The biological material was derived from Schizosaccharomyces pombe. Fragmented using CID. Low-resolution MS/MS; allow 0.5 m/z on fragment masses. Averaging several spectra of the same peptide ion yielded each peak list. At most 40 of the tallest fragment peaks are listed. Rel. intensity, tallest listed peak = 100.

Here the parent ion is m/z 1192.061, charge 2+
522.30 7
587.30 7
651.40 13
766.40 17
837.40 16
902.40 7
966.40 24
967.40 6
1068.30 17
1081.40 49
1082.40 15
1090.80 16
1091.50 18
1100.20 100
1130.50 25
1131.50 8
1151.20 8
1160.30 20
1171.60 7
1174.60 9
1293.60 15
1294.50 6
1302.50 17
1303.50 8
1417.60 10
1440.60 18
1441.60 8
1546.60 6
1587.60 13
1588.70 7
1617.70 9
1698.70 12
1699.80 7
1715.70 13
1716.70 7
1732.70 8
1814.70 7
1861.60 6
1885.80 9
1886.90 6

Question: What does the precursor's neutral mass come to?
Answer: 2382.107 Da; that is (m/z − 1.00728) times 2.

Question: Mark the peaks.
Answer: 522.30 is y4, 651.40 is y5, 766.40 is y6, 837.40 is y7, 966.40 is y8, 967.40 is y8 iso1, 1081.40 is y9, 1082.40 is y9 iso1, 1100.20 is y19^2+, 1171.60 is b11-H2O, 1293.60 is y11, 1294.50 is y11 iso1, 1302.50 is b12, 1303.50 is b12 iso1, 1417.60 is b13, 1440.60 is y12, 1441.60 is y12 iso1, 1546.60 is b14, 1587.60 is y13, 1588.70 is y13 iso1, 1617.70 is b15, 1698.70 is y14-NH3, 1699.80 is y14-NH3 iso1, 1715.70 is y14, 1716.70 is y14 iso1, 1732.70 is b16, 1814.70 is y15, 1861.60 is b17, 1885.80 is y16, 1886.90 is y16 iso1

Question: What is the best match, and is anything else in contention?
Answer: ALPTDAVQM[Oxidation]FVLDEADEM[Oxidation]LSR (confidence 99%)

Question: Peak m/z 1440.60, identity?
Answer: The peak at m/z 1440.60 is the ion y12, which here means the last 12 residues (FVLDEADEMLSR), charge 1+.